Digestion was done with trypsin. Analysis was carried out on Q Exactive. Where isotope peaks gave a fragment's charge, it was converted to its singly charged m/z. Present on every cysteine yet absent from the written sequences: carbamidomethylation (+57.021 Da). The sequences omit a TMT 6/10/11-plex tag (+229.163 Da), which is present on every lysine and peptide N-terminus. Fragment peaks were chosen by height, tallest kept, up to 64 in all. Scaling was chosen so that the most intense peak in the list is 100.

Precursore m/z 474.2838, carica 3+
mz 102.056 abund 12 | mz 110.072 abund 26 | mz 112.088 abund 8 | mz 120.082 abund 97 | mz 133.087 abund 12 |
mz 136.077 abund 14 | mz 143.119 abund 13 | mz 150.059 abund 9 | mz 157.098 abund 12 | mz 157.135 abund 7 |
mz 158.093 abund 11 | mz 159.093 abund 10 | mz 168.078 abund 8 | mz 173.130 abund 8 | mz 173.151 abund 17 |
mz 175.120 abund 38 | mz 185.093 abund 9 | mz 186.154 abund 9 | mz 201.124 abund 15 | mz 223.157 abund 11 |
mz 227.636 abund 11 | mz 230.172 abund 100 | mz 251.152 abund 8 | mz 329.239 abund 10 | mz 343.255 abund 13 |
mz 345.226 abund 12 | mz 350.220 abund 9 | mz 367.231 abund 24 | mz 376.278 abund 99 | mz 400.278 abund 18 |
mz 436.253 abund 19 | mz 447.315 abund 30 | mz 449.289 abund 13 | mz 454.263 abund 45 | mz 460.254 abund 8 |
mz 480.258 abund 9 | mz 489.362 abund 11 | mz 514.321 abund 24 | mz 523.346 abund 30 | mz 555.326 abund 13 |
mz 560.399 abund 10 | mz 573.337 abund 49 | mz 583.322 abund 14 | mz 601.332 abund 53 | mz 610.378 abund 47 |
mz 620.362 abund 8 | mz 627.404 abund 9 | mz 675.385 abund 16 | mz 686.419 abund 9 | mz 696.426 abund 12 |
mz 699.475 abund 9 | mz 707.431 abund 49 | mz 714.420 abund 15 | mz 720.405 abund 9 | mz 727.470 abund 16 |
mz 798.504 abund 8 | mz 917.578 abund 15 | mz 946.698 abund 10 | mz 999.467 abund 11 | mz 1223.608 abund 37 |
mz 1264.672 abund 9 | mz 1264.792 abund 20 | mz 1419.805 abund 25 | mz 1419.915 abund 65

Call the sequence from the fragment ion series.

The precursor appears at m/z 474.2838 with charge 3+; its neutral mass is 1419.830 Da.

Series: y; read from: C-terminus; start: water plus a proton (19.018):
y1 376.278: +357.260 = K(+229.16)
y2 523.346: +147.068 = F
y3 610.378: +87.032 = S
y4 707.431: +97.053 = P
Subtract the last y ion from the whole peptide (MH+): 713.41 = residues not identified by this step

We read the b series from the N-terminus, starting from a proton (1.007):
b1 367.231: +366.224 = H with the terminal +229.16
b2 454.263: +87.032 = S
b3 601.332: +147.069 = F
b4 714.420: +113.088 = L/I

matched_peptide = HSFLPSFK; calculated_mass = 1419.828 Da. The steps do not tell L from I, so the letters chosen there are not shown by the ladders.

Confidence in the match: 99%
Explained peaks: 376.278 (y1+ +K), 523.346 (y2+ +F), 610.378 (y3+ +S), 707.431 (y4+ +P), 367.231 (b1+ +H), 454.263 (b2+ +S), 227.636 (b2++), 601.332 (b3+ +F), 714.420 (b4+ +L), 436.253 (b2-H2O+), 583.322 (b3-H2O+), 573.337 (a3+), 686.419 (a4+), 157.098 (int(PS-CO)), 185.093 (int(PS)), 110.072 (imm. H), 120.082 (imm. F), 230.172 (tag ion)